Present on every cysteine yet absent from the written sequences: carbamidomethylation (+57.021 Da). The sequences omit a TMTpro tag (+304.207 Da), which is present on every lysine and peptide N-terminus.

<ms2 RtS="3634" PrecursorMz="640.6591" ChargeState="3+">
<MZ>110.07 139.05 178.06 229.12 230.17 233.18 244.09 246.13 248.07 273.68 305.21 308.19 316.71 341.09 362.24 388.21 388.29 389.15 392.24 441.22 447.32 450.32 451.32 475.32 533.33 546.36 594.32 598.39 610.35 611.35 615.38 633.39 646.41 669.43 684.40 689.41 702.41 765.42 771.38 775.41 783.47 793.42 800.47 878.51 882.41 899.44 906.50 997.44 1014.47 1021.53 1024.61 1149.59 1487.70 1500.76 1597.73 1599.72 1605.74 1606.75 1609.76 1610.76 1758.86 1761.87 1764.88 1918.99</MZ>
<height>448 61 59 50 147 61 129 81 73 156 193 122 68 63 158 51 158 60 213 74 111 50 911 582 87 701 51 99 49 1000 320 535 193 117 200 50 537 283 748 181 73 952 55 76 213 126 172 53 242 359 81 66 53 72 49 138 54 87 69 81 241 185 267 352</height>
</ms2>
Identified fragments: y_1 451.32, y_2 611.35, y_3 771.38, y_4 899.44, y_5 1014.47, b_1 362.24, b_2 475.32, b_3 546.36, b_4 633.39, b_5 793.42, b_6 906.50, b_7 1021.53, b_8 1149.59, y_2-NH3 594.32, y_4-NH3 882.41, y_5-NH3 997.44, b_4-H2O 615.38, b_5-H2O 775.41, a_2 447.32, a_5 765.42, a_6 878.51, internal ID 229.12, internal DQ 244.09, internal SC 248.07, internal CID 389.15, intact tag 305.21
Possible identities:
1) GIASCIDQCCK (very high, 99%)
Mods: only the fixed ones
Monoisotopic mass: 1918.9560 Da
Precursor mass error: -0.3 ppm
Matched intensity: 63%
Bonds covered: 10 of 10
Precursor neutral mass: 1918.955 Da
Order not shown by the fragments: none

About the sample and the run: Source species: Rattus norvegicus. Recorded for this sample: material: hippocampus; time: young adult (8 weeks old at start); tmt mix: ethanol gavage and water gavage rats; fraction: 3. For digestion, trypsin was used. What were the spectra measured on? Q Exactive HF.